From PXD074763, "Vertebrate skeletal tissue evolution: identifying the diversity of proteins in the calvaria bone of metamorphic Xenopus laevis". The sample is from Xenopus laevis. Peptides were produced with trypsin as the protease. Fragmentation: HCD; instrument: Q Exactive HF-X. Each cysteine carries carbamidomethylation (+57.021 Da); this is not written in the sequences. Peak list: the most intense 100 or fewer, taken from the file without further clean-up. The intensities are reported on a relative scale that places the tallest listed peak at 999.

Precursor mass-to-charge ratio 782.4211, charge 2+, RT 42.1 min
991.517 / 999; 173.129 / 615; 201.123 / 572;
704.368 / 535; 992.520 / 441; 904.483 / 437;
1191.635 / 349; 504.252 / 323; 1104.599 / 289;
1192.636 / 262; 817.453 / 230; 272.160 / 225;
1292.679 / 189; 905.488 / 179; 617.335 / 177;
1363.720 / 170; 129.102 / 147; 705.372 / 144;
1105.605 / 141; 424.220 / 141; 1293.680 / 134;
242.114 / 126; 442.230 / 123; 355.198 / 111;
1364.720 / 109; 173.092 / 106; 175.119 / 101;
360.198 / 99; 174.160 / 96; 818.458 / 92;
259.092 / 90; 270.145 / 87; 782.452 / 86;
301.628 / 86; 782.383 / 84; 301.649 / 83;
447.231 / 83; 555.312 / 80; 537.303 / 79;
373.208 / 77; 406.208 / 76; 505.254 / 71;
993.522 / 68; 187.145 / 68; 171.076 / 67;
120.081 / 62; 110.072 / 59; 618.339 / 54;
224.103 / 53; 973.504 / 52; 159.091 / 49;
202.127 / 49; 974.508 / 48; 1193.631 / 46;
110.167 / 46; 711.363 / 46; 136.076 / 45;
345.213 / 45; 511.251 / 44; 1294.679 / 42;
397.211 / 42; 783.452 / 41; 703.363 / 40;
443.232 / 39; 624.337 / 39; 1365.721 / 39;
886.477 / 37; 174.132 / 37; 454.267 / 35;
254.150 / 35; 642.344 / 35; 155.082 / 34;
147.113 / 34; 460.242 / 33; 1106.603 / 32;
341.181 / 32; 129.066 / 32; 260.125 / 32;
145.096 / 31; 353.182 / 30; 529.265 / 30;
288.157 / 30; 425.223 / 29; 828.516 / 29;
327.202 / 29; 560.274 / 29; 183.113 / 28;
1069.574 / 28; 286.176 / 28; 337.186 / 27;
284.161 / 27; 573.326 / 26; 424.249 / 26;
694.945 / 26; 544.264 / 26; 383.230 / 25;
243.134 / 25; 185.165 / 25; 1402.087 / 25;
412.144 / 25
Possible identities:
1. SIATSLSSLSLGSGQR (confidence 99%)
Chemical formula: C64H114N20O25; Mass error: +0.8 ppm; Share of listed intensity explained: 79%; Bonds covered: 13 of 15; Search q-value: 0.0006; Taxon: Xenopus laevis; Measured neutral mass: 1562.828 Da; Residues whose order the peaks leave open: S1-I2, G14-Q15
Fragment assignments: {"145.096": "int. AT-CO", "155.082": "int. AT-H2O", "173.092": "int. AT", "173.129": "a2+", "174.132": "a2+ iso1", "175.119": "y1+", "183.113": "b2-H2O+", "201.123": "b2+", "202.127": "b2+ iso1", "242.114": "int. ATS-H2O", "254.150": "b3-H2O+", "260.125": "int. ATS", "270.145": "int. SLS-H2O", "272.160": "b3+", "286.176": "int. IAT", "288.157": "int. SLS", "345.213": "a4+", "355.198": "b4-H2O+", "360.198": "y3+", "373.208": "b4+", "442.230": "b5-H2O+", "443.232": "b5-H2O+ iso1", "447.231": "y4+", "460.242": "b5+", "504.252": "y5+", "505.254": "y5+ iso1", "555.312": "b6-H2O+", "573.326": "b6+", "617.335": "y6+", "618.339": "y6+ iso1", "642.344": "b7-H2O+", "704.368": "y7+", "705.372": "y7+ iso1", "817.453": "y8+", "818.458": "y8+ iso1", "886.477": "y9-H2O+", "904.483": "y9+", "905.488": "y9+ iso1", "973.504": "y10-H2O+", "974.508": "y10-H2O+ iso1", "991.517": "y10+", "992.520": "y10+ iso1", "993.522": "y10+ iso2", "1104.599": "y11+", "1105.605": "y11+ iso1", "1106.603": "y11+ iso2", "1191.635": "y12+", "1192.636": "y12+ iso1", "1193.631": "y12+ iso2", "1292.679": "y13+", "1293.680": "y13+ iso1", "1294.679": "y13+ iso2", "1363.720": "y14+", "1364.720": "y14+ iso1", "1365.721": "y14+ iso2"}